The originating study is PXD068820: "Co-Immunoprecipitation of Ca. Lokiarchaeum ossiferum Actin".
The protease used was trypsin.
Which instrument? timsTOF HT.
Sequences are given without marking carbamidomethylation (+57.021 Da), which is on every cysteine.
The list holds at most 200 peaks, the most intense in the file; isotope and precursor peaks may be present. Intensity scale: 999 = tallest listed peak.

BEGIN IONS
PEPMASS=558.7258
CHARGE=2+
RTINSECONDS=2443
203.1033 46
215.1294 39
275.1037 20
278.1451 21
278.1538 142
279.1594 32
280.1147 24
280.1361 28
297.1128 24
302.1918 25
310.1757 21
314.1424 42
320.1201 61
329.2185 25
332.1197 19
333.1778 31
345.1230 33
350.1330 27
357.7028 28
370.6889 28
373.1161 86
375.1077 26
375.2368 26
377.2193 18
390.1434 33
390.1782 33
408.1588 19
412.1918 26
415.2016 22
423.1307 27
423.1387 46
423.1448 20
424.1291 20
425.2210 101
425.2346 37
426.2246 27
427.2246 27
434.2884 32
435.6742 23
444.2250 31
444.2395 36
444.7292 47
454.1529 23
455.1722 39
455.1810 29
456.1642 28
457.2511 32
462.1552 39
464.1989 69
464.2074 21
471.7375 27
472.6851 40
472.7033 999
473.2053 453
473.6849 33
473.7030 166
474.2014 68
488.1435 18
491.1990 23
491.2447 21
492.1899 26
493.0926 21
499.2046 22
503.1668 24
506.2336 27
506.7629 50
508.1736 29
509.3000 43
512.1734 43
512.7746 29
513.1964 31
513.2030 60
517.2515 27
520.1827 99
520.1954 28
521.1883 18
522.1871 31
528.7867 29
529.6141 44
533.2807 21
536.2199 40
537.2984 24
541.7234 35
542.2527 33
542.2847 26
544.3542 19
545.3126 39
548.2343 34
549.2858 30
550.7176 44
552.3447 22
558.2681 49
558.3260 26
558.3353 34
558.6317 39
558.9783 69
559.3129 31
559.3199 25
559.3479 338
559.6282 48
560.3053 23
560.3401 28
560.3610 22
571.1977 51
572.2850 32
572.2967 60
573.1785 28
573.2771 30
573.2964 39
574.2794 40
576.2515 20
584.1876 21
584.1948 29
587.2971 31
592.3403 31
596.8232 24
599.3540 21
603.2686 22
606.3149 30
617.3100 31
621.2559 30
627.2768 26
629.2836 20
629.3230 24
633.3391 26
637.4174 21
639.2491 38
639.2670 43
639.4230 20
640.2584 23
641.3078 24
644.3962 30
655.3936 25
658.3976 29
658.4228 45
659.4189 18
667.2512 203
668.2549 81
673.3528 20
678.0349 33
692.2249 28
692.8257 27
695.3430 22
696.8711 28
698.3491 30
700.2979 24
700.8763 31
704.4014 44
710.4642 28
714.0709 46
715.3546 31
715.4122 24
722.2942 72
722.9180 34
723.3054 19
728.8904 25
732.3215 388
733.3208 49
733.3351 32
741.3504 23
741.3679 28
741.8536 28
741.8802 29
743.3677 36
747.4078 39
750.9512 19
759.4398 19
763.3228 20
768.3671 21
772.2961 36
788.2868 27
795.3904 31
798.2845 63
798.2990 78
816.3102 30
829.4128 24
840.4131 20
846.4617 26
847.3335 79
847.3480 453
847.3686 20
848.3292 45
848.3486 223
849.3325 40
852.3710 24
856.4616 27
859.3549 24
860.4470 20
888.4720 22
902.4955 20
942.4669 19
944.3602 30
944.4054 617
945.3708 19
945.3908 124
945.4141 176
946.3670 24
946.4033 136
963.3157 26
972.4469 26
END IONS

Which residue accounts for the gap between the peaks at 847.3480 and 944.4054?
That is a gap of 97.0574, so it matches proline (P) (residue mass 97.0528).

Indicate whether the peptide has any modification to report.
No modification to report.

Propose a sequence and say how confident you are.
GDPDCFFMK [almost certain, 99%]

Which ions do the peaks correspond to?
y7++ = 472.70; y7+ = 944.41; y7++ isotope = 473.21; y6+ = 847.35; y5+ = 732.32; y6+ isotope = 848.35; int PDCFF = 667.25; y7+ isotope = 945.41; y7++ 2nd isotope = 473.70; y2+ = 278.15; y3+ = 425.22; int PDCF = 520.18; int PDC = 373.12; int PDCFF isotope = 668.25; int PDCFFM = 798.30; y7++ 3rd isotope = 474.20; y5+ isotope = 733.32; int CFF = 455.17; y4+ = 572.29; y2+ isotope = 279.16; b6+ = 692.22; int DCF = 423.13; y3+ isotope = 426.22; int DPDC = 488.14; int PDCF isotope = 521.19

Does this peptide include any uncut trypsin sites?
Count: 0.